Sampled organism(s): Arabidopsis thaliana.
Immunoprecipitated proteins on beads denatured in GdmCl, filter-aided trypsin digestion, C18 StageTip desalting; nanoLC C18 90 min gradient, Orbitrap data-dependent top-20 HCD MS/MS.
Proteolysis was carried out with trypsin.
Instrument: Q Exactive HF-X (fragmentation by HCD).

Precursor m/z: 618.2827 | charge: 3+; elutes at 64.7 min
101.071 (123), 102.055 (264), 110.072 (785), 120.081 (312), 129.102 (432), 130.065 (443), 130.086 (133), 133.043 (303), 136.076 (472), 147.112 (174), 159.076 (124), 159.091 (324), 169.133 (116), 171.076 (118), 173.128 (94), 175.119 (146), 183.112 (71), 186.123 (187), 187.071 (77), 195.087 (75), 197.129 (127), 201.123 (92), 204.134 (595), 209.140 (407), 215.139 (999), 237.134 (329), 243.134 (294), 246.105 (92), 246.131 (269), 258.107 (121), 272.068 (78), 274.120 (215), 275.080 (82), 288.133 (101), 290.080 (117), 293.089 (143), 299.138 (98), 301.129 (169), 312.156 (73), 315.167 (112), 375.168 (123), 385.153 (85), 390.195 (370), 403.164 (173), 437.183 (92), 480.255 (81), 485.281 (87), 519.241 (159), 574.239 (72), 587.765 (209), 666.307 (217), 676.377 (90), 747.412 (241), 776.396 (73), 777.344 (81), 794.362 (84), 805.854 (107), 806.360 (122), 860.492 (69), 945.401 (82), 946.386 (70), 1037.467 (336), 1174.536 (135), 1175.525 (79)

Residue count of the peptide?
It has 15 residues.

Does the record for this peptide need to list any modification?
Yes, the peptide carries carbamidomethylation on C3.

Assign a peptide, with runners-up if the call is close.
LEC(+57.02)LYHGWQFEGEGK
Confidence: near certain, 99%

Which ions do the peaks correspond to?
{"Imm-Q": 101.071, "Imm-E": 102.055, "Imm-H": 110.072, "Imm-F": 120.081, "y1-18": 129.102, "y1-17": 130.086, "Imm-C(cam)": 133.043, "Imm-Y": 136.076, "y1": 147.112, "internal EG-28": 159.076, "Imm-W": 159.091, "y2-18": 186.123, "internal EG": 187.071, "internal HG": 195.087, "y2": 204.134, "a2": 215.139, "b2": 243.134, "internal EC(+57.02)-18": 272.068, "internal C(+57.02)L": 274.120, "internal EC(+57.02)": 290.080, "internal YH": 301.129, "y3-18": 315.167, "a3": 375.168, "b3-18": 385.153, "y4": 390.195, "b3": 403.164, "internal C(+57.02)LY": 437.183, "y5": 519.241, "internal C(+57.02)LYH": 574.239, "y10^2": 587.765, "y6": 666.307, "y7-17": 777.344, "y7": 794.362, "y13^2": 805.854, "y13^2 iso1": 806.360, "y9": 1037.467, "y10": 1174.536}